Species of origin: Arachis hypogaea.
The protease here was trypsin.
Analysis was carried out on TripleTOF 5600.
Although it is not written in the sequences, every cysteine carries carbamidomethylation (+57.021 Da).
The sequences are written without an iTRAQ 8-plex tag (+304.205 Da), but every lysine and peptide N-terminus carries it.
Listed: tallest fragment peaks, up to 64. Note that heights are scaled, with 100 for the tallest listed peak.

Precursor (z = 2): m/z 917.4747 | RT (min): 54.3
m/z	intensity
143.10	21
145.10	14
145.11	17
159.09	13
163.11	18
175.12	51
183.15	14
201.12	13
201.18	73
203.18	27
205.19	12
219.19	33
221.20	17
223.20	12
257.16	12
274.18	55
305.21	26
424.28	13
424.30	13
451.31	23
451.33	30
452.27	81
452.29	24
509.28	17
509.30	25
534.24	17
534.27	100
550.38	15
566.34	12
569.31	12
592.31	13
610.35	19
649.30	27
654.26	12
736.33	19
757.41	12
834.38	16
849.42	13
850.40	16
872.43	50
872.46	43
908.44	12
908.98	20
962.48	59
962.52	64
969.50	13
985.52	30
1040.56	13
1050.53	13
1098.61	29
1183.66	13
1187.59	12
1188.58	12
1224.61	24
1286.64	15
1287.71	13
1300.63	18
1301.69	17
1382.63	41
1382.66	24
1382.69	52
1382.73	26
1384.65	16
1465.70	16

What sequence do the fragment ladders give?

Converting the precursor at m/z 917.4747 (2+) to neutral mass gives 1832.935 Da.

The y ions, taken from the C-terminus, build up from water plus a proton (19.018):
y1 175.12: +156.10 = R
y2 274.18: +99.06 = V
y4 534.27: +260.09 = a gap that may be E + M (this step gives no order)
y5 649.30: +115.03 = D
y6 736.33: +87.03 = S
y7 849.42: +113.09 = L/I
y(n) 1224.61: +375.19 = an unresolved gap
y(n) 1382.66: +158.05 = a gap that may be A + S, or G + T (this step gives no order)
From the final y ion to the full peptide (MH+): 451.28 = F with the terminal +304.21

b series, reading in from the N-terminus, initial value a proton (1.007):
b1 452.29: +451.28 = F with the terminal +304.21
b2 509.30: +57.01 = G
b3 610.35: +101.05 = T
b4 757.41: +147.06 = F
b5 872.43: +115.02 = D
b6 985.52: +113.09 = L/I
b7 1098.61: +113.09 = L/I

These singly charged ions give only part of the sequence: FGTFDLLSD[260.09 Da]VR. Each L may be isoleucine.

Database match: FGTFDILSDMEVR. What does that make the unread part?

ME weighs 260.083, for the gap of 260.09.
Peptide mass: 1832.929 Da (calculated).

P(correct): 99%
Fragment matches: [(175.12, "y(1)"), (274.18, "y(2)"), (534.27, "y(4)"), (649.30, "y(5)"), (736.33, "y(6)"), (849.42, "y(7)"), (962.48, "y(8)"), (1224.61, "y(10)"), (1382.66, "y(12)"), (452.29, "b(1)"), (509.30, "b(2)"), (610.35, "b(3)"), (757.41, "b(4)"), (872.43, "b(5)"), (985.52, "b(6)"), (1098.61, "b(7)"), (257.16, "y(2)-NH3"), (424.28, "a(1)"), (305.21, "cleaved tag")]